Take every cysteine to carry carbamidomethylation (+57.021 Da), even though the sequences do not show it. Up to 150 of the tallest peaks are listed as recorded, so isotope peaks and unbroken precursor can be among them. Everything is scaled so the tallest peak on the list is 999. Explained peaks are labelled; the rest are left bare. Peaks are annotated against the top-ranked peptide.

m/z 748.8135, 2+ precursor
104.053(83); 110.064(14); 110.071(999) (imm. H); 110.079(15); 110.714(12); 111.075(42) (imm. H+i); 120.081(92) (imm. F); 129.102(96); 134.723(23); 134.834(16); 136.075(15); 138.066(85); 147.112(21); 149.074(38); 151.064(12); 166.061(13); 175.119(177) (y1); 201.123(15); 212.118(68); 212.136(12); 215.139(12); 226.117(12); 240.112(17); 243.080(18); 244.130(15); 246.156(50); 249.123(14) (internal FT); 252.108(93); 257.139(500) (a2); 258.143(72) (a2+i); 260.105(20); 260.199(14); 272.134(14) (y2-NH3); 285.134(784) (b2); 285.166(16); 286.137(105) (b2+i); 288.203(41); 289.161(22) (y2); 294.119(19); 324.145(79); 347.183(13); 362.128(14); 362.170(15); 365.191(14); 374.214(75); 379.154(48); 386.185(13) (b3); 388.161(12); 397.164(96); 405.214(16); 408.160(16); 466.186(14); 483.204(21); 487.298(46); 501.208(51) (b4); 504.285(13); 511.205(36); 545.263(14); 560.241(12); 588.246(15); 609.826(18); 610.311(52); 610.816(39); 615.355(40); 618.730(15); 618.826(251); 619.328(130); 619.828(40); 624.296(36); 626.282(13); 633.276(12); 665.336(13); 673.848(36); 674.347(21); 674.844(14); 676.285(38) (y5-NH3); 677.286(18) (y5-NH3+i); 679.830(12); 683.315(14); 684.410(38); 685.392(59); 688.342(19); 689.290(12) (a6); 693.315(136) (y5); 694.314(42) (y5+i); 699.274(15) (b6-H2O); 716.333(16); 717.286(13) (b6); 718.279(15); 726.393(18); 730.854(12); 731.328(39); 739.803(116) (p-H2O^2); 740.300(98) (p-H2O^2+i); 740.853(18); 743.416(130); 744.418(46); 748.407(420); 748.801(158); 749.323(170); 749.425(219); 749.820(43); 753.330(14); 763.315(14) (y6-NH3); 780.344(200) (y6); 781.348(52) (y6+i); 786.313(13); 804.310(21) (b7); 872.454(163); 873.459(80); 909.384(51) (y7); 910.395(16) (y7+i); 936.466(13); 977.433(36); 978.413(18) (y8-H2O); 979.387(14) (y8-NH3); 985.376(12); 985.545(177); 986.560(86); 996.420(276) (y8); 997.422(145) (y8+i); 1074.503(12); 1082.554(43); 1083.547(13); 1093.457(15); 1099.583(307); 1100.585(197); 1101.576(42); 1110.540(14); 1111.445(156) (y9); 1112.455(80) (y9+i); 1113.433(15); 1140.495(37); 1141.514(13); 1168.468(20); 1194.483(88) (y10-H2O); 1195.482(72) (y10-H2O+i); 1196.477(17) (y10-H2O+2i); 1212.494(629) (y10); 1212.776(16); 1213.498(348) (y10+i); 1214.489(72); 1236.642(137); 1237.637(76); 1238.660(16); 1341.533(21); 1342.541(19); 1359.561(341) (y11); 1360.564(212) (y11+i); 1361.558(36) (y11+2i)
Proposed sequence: HFTDSESPCFNR, very strong, 99%
Modifications: only the fixed ones
Calculated mass: 1495.6150 Da
Error: -1.7 ppm
Matched intensity: 54%
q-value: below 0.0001
Source protein: E3 ubiquitin-protein ligase RNF14 (Rnf14, Q9JI90)
Taxon: Mus musculus
Measured neutral mass: 1495.612 Da
Order taken from the database: P8-F10

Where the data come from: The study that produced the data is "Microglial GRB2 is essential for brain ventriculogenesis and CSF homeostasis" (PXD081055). The sample is from Mus musculus. Sample details: material: whole brain; genotype: microglia-specific Grb2 knockout (Cx3cr1-Cre Grb2 fl/fl); health: hydrocephalus. Digest: trypsin. The instrument in this experiment was Q Exactive Plus; ions were fragmented by HCD.